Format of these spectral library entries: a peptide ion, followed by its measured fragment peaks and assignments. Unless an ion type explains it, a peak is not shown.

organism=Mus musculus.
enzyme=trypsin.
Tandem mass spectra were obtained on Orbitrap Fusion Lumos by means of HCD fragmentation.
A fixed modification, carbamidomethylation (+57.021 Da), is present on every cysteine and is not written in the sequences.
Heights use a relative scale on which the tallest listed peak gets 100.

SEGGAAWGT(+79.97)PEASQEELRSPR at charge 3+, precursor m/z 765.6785
175.119   15 y1
189.088   15 a2
217.083   13 b2
272.174   12 y2
384.156   14 b5-H2O
455.191   11 b6-H2O
699.858   100 y12^2
733.029   20 precursor-H3PO4^3
741.371   22 y13-H3PO4^2
769.886   71 y14-H3PO4^2
790.372   9 y13^2
818.878   46 y14^2
862.925   76 y15-H3PO4^2
898.443   45 y16-H3PO4^2
903.414   11 y15-NH3^2
911.920   32 y15^2
933.969   10 y17-H3PO4^2
947.431   40 y16^2
990.986   32 y19-H3PO4^2
1039.977   27 y19^2
Confidence: secure